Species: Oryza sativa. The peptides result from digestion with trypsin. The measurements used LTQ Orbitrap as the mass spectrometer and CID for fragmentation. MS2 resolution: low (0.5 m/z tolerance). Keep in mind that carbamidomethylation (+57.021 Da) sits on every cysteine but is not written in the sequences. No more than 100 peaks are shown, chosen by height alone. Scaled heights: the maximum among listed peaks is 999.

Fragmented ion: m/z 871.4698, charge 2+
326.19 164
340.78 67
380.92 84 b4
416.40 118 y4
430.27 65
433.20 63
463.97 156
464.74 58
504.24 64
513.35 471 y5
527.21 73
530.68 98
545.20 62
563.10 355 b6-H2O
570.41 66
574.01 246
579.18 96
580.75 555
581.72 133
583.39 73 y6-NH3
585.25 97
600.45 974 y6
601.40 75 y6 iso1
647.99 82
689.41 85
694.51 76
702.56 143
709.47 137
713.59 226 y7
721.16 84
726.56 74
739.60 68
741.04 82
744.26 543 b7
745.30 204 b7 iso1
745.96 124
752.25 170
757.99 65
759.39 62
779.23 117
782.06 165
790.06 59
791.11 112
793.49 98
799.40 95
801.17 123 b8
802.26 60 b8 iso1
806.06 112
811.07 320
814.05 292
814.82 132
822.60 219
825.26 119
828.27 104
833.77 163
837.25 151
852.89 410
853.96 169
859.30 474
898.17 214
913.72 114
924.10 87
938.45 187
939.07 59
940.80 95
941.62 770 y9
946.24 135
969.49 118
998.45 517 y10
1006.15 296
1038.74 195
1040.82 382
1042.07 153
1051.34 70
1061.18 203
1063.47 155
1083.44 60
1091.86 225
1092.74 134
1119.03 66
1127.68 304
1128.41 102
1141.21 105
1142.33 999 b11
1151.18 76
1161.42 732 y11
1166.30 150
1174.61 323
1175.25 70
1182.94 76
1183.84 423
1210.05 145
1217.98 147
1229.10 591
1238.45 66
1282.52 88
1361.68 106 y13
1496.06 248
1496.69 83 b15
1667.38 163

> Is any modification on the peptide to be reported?
Yes, specifically acetylation on the N-terminus.

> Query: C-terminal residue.
Arginine, symbol R.

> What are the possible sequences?
(+42.01)-AAPVTVYGPMISPAVAR (0.99)